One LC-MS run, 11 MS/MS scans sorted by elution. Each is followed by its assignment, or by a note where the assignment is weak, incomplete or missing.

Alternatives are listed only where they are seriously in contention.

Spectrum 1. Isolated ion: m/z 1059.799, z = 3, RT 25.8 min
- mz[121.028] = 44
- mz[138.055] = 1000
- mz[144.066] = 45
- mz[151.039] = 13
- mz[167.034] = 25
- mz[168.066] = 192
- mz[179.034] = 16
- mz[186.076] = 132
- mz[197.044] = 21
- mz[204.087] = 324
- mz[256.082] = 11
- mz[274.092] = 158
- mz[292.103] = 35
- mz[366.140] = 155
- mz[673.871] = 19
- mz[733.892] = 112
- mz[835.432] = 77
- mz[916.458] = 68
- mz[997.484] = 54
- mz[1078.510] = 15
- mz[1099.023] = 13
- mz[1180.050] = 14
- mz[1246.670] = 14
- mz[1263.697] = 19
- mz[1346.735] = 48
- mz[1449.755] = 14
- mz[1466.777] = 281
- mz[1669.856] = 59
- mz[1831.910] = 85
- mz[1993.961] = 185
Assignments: nothing assigned
Putative peptide: no peptide assigned

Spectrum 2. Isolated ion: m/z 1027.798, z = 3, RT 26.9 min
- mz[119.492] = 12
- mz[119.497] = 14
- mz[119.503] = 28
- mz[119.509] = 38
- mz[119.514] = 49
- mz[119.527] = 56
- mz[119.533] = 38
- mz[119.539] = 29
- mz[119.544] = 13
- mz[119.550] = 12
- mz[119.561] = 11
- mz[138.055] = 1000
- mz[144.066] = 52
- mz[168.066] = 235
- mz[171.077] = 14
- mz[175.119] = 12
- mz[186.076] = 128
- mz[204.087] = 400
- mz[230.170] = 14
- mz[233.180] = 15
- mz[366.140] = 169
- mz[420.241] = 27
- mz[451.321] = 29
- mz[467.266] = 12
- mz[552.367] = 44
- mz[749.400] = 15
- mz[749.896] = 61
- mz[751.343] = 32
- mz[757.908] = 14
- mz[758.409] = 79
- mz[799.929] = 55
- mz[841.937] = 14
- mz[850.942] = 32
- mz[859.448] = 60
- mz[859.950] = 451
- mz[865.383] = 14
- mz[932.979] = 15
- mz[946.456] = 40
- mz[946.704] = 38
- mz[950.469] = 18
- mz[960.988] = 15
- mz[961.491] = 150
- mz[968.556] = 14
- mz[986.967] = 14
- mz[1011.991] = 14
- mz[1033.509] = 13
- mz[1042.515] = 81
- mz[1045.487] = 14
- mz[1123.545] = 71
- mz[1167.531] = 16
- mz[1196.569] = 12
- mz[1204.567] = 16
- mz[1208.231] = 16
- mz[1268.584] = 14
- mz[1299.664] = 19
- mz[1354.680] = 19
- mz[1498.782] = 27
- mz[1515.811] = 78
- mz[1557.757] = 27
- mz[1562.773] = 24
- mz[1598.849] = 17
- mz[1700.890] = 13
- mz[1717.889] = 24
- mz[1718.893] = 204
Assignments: {"451.32": "y1", "552.37": "y2", "420.24": "b1", "751.34": "b4", "865.38": "b5", "138.06": "ox HexNAc fragment", "144.07": "ox HexNAc fragment", "168.07": "ox HexNAc-2H2O", "186.08": "ox HexNAc-H2O", "204.09": "ox HexNAc", "366.14": "ox HexHexNAc", "758.41": "Y0++", "859.95": "Y1++", "932.98": "Y1+Fuc++", "961.49": "Y2++", "1042.52": "Y3++", "1123.55": "Y4++", "1204.57": "Y5++", "1515.81": "Y0", "1718.89": "Y1"}
Putative peptide: (+304.21)-DSEDN(+1565.56)VTK(+304.21) (very likely)

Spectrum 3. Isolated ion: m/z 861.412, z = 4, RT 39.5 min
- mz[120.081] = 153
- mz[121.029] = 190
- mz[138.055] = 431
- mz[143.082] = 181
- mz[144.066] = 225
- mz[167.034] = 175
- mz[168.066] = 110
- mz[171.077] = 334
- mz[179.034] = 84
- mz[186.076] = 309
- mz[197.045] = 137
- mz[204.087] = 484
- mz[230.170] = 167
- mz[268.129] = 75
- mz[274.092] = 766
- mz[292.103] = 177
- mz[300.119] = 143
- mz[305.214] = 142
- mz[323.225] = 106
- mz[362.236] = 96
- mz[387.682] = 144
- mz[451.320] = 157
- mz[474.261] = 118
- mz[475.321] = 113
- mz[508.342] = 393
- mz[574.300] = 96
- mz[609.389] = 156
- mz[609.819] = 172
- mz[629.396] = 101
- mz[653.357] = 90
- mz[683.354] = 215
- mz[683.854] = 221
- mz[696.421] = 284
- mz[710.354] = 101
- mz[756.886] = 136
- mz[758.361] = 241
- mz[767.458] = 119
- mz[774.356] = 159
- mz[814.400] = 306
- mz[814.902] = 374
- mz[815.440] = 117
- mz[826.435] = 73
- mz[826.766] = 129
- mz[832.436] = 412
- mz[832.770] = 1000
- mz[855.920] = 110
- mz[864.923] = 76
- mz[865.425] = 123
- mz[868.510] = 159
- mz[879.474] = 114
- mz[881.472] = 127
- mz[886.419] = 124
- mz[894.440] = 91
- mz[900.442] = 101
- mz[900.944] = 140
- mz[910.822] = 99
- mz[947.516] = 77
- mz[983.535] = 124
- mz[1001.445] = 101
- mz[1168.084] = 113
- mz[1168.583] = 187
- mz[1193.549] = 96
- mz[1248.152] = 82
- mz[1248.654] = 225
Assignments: {"451.32": "y1", "508.34": "y2", "609.39": "y3", "696.42": "y4", "767.46": "y5", "868.51": "y6", "983.54": "y7", "947.52": "b5", "474.26": "b5++", "574.30": "b7++", "609.82": "b8++", "683.35": "b9++", "756.89": "b10++", "814.40": "b11++", "864.92": "b12++", "900.44": "b13++", "855.92": "b12-H2O++", "138.06": "ox HexNAc fragment", "144.07": "ox HexNAc fragment", "168.07": "ox HexNAc-2H2O", "186.08": "ox HexNAc-H2O", "204.09": "ox HexNAc", "274.09": "ox NeuAc-H2O", "292.10": "ox NeuAc", "832.44": "Y0+++", "1248.15": "Y0++", "143.08": "int AA", "120.08": "imm F", "305.21": "whole tag", "683.85": "b9++ M+1", "814.90": "b11++ M+1", "832.77": "Y0+++ M+1", "865.43": "b12++ M+1", "900.94": "b13++ M+1", "1248.65": "Y0++ M+1"}
Putative peptide: (+304.21)-HRHPDEAAFFDTASTGK(+304.21) and O-linked sugar of composition HexNAc1Hex1NeuAc2 (+947.323 Da), position not fixed by the fragments (very likely)

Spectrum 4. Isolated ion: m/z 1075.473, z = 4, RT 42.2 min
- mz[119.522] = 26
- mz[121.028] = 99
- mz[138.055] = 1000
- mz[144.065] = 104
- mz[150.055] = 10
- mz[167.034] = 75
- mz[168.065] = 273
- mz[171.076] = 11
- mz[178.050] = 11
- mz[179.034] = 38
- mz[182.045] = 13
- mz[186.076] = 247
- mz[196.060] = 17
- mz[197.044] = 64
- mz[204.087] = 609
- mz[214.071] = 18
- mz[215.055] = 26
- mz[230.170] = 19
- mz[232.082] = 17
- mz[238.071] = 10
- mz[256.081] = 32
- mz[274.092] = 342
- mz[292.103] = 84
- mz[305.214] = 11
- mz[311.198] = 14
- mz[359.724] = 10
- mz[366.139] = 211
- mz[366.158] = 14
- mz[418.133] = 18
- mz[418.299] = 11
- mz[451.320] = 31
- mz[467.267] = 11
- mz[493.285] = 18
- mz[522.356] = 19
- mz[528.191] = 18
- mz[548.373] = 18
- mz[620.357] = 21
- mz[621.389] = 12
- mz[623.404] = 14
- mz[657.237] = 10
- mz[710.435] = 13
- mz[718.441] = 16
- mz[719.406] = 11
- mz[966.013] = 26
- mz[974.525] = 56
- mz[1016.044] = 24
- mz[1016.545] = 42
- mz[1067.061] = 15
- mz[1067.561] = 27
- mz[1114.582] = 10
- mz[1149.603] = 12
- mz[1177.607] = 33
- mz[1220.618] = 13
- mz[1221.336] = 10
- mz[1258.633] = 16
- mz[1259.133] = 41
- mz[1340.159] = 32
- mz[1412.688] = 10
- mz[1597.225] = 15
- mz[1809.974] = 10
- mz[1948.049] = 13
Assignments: {"451.32": "y1", "522.36": "y2", "623.40": "y3", "710.44": "y4", "418.30": "b1", "620.36": "b3", "138.06": "ox HexNAc fragment", "144.07": "ox HexNAc fragment", "168.07": "ox HexNAc-2H2O", "186.08": "ox HexNAc-H2O", "204.09": "ox HexNAc", "366.14": "ox HexHexNAc", "528.19": "ox Hex2HexNAc", "974.53": "Y0++", "1177.61": "Y2++", "1258.63": "Y3++", "1948.05": "Y0", "305.21": "whole tag", "1259.13": "Y3++ M+1"}
Putative peptide: (+304.21)-LSDTTSQSNSTAK(+304.21) carrying about 2351 Da of N-glycan of unsettled composition (very likely)

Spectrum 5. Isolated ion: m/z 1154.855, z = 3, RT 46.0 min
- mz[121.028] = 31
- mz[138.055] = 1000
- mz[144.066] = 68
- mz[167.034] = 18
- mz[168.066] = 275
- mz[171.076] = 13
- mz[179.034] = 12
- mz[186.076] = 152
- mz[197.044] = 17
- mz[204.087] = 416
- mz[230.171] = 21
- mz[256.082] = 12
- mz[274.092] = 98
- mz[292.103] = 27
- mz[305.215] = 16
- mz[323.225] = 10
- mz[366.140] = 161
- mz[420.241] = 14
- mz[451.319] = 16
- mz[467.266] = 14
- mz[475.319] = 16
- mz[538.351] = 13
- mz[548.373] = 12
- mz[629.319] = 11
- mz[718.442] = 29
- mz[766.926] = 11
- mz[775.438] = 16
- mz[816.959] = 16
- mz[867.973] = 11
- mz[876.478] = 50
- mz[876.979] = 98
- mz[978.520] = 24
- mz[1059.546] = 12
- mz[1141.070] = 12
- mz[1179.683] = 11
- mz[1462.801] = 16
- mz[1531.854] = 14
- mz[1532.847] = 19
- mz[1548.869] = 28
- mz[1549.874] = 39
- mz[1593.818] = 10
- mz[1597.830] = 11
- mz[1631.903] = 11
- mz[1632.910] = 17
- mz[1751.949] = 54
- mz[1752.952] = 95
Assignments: {"451.32": "y1", "538.35": "y2", "138.06": "ox HexNAc fragment", "144.07": "ox HexNAc fragment", "168.07": "ox HexNAc-2H2O", "186.08": "ox HexNAc-H2O", "204.09": "ox HexNAc", "274.09": "ox NeuAc-H2O", "292.10": "ox NeuAc", "366.14": "ox HexHexNAc", "876.48": "Y1++", "1548.87": "Y0", "1751.95": "Y1", "305.22": "whole tag", "876.98": "Y1++ M+1", "1549.87": "Y0 M+1", "1752.95": "Y1 M+1"}
Putative peptide: (+304.21)-TLFC(+57.02)N(+1913.68)ASK(+304.21) (very likely)

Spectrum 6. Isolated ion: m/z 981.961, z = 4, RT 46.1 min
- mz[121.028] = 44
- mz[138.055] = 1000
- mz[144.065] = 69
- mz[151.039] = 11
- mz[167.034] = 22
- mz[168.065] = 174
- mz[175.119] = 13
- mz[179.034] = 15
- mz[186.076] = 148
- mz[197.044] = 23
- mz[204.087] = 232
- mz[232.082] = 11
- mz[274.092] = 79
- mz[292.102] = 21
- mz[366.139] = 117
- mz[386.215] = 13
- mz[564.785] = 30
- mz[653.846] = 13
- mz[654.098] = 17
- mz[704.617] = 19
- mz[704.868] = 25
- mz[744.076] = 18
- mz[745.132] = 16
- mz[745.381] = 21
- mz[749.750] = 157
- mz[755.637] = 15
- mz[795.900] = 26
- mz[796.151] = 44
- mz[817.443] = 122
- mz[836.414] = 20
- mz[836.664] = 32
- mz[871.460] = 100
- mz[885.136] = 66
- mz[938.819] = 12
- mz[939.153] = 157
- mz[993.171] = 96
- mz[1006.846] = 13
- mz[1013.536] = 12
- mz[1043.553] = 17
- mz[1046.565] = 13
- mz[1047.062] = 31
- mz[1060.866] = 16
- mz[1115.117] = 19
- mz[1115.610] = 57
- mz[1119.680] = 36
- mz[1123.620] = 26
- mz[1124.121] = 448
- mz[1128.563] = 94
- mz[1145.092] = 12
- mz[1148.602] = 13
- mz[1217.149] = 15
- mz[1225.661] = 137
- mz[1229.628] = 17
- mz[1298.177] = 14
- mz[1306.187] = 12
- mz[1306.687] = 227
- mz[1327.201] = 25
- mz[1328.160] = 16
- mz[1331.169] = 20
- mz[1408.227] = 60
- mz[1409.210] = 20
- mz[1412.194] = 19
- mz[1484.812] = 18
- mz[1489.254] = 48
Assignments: nothing assigned
Putative peptide: not identified

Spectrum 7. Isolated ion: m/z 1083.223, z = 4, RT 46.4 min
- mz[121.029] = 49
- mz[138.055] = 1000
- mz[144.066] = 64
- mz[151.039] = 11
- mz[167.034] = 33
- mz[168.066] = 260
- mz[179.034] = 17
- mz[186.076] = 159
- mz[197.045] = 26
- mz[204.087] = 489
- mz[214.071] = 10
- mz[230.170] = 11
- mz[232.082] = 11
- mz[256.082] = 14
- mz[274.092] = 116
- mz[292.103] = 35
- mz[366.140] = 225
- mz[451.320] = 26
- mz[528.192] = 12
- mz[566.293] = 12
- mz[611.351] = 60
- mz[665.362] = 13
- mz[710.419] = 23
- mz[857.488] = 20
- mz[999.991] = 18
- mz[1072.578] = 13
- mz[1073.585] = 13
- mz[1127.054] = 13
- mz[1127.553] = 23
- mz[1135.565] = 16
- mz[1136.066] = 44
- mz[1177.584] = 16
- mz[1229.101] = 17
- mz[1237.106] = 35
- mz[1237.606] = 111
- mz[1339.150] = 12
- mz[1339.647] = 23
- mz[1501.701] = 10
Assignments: {"451.32": "y1", "611.35": "y2", "710.42": "y3", "857.49": "y4", "1072.58": "y6", "566.29": "b2", "665.36": "b3", "1501.70": "y10-NH3", "138.06": "ox HexNAc fragment", "144.07": "ox HexNAc fragment", "168.07": "ox HexNAc-2H2O", "186.08": "ox HexNAc-H2O", "204.09": "ox HexNAc", "274.09": "ox NeuAc-H2O", "292.10": "ox NeuAc", "366.14": "ox HexHexNAc", "528.19": "ox Hex2HexNAc", "1135.57": "Y0++", "1237.11": "Y1++", "1073.59": "y6 M+1"}
Putative peptide: (+304.21)-TC(+57.02)VSNC(+57.02)TASQFVC(+57.02)K(+304.21) plus an N-glycan near 2060 Da; its composition is open (very likely)

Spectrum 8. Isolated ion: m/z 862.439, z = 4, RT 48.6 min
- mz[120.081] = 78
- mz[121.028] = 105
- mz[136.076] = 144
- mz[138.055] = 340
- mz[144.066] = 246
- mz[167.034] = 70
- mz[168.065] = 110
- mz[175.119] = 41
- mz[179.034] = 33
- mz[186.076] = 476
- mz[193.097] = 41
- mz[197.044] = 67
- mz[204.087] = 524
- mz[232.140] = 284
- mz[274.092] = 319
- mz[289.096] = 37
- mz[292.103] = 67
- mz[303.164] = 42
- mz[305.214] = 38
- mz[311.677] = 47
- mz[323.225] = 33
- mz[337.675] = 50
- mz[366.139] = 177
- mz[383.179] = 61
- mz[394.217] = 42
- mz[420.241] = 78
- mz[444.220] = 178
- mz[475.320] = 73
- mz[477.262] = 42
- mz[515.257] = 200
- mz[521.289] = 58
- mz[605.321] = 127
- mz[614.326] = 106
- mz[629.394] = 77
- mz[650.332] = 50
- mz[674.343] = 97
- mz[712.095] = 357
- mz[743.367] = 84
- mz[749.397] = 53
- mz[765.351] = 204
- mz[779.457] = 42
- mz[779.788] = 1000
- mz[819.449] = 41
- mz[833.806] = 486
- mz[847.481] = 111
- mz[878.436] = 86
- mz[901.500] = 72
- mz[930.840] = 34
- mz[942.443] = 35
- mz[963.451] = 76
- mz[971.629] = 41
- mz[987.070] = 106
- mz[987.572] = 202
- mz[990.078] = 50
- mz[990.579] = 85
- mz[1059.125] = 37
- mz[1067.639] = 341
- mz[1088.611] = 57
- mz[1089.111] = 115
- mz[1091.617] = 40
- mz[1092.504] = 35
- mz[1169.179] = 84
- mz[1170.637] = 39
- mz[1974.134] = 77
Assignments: nothing assigned
Putative peptide: no peptide assigned

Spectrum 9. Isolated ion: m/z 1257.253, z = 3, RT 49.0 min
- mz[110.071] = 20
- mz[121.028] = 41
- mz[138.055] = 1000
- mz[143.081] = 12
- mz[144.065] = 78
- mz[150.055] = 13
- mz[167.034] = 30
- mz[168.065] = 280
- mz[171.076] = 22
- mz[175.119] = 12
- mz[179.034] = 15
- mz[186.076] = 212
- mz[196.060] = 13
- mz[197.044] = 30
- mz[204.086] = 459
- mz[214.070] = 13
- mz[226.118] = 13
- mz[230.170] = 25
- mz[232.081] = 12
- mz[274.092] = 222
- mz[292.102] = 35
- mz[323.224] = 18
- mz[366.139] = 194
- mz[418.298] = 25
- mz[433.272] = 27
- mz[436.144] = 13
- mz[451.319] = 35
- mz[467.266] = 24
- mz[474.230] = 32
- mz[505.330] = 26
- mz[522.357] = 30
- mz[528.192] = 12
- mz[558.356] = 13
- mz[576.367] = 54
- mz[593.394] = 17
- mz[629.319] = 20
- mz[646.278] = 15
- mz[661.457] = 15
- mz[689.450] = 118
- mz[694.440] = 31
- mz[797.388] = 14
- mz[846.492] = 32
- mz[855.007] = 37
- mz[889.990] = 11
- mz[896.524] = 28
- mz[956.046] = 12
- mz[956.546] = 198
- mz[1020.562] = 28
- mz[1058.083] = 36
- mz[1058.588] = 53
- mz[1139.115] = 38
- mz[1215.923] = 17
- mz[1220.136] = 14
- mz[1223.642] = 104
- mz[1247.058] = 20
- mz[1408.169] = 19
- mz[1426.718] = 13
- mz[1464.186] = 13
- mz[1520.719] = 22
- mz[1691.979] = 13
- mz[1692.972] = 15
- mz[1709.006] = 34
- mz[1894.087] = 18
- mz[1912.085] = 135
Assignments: {"451.32": "y1", "522.36": "y2", "593.39": "y3", "694.44": "y4", "1020.56": "y7", "418.30": "b1", "505.33": "b2", "576.37": "b3", "689.45": "b4", "558.36": "b3-H2O", "661.46": "a4", "138.06": "ox HexNAc fragment", "144.07": "ox HexNAc fragment", "168.07": "ox HexNAc-2H2O", "186.08": "ox HexNAc-H2O", "204.09": "ox HexNAc", "366.14": "ox HexHexNAc", "528.19": "ox Hex2HexNAc", "855.01": "Y0++", "956.55": "Y1++", "1058.08": "Y2++", "1139.12": "Y3++", "1220.14": "Y4++", "1709.01": "Y0", "1912.09": "Y1", "143.08": "int AA", "1058.59": "Y2++ M+1"}
Putative peptide: (+304.21)-LSAIPNDTAAK(+304.21) plus an N-glycan near 2061 Da; its composition is open (very likely)

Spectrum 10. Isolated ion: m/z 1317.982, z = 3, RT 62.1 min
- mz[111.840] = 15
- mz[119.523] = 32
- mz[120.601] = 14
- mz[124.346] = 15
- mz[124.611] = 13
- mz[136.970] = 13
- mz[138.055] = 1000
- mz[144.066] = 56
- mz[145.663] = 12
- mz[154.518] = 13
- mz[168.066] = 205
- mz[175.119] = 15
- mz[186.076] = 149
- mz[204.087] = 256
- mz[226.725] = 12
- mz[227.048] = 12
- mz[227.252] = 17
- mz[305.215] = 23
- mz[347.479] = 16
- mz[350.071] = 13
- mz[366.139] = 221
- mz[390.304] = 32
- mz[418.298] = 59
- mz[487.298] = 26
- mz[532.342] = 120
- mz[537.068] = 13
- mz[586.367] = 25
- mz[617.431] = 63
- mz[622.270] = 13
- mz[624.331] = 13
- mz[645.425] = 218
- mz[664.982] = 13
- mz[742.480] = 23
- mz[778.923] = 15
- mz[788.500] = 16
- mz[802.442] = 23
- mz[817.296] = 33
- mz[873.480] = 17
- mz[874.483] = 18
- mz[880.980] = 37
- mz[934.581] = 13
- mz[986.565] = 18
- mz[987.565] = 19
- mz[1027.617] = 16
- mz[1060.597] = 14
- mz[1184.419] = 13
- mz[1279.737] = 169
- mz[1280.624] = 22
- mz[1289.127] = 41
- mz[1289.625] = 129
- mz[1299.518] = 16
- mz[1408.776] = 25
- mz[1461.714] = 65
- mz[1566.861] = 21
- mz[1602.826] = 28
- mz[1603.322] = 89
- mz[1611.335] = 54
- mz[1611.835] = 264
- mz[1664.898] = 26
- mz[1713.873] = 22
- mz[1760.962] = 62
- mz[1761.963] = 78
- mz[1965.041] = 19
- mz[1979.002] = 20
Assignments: {"175.12": "y1", "487.30": "y4", "586.37": "y5", "802.44": "y7", "873.48": "y8", "986.57": "y9", "1279.74": "y12", "1408.78": "y13", "1566.86": "y15", "1760.96": "y17", "880.98": "y17++", "1289.13": "y25++", "418.30": "b1", "532.34": "b2", "645.43": "b3", "742.48": "b4", "1027.62": "b7", "1461.71": "b11", "1280.62": "y25-NH3++", "390.30": "a1", "617.43": "a3", "138.06": "ox HexNAc fragment", "144.07": "ox HexNAc fragment", "168.07": "ox HexNAc-2H2O", "186.08": "ox HexNAc-H2O", "204.09": "ox HexNAc", "366.14": "ox HexHexNAc", "1611.34": "Y0++", "305.22": "whole tag", "874.48": "y8 M+1", "987.57": "y9 M+1", "1761.96": "y17 M+1"}
Putative peptide: (+304.21)-INLPPSTGC(+57.02)GC(+57.02)PPGTEPPVLASEVQALR + O-linked sugar of composition HexNAc2Hex2 (+730.264 Da) (site open) (very likely)

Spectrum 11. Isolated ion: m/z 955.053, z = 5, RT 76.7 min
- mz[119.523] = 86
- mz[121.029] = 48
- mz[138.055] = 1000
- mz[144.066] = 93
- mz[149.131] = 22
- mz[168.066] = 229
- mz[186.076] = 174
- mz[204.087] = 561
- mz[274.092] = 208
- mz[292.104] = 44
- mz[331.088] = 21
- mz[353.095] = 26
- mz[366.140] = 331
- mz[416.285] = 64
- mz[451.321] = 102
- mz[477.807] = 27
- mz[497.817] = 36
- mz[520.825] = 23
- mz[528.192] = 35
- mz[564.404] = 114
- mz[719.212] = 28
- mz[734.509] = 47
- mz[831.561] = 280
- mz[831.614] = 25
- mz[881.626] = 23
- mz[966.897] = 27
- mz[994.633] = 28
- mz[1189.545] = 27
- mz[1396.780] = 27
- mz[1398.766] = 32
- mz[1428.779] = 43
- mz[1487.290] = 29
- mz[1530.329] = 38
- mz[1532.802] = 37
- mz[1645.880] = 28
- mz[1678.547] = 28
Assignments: {"451.32": "y1", "564.40": "y2", "734.51": "y4", "831.56": "y5", "416.29": "y5++", "994.63": "y6", "497.82": "y6++", "1398.77": "y10", "138.06": "ox HexNAc fragment", "144.07": "ox HexNAc fragment", "168.07": "ox HexNAc-2H2O", "186.08": "ox HexNAc-H2O", "204.09": "ox HexNAc", "274.09": "ox NeuAc-H2O", "292.10": "ox NeuAc", "366.14": "ox HexHexNAc", "528.19": "ox Hex2HexNAc", "1428.78": "Y0++", "1530.33": "Y1++"}
Putative peptide: (+304.21)-AFITN(+1913.68)FSM(+15.99)IIDGMTYPGIIK(+304.21) via the M+1 peak (very likely)

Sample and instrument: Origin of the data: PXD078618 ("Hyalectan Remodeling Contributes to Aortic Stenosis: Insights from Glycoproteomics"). The biological material was derived from Homo sapiens. The sample: material: aortic valve leaflet; extract: guanidine HCl extract, glycopeptide enriched (HILIC-Z); multiplexed groups: control valve, noncalcified and calcified regions of diseased valve, pooled reference. The peptides result from digestion with trypsin. Instrument used: Orbitrap Ascend. Fragmentation used: HCD.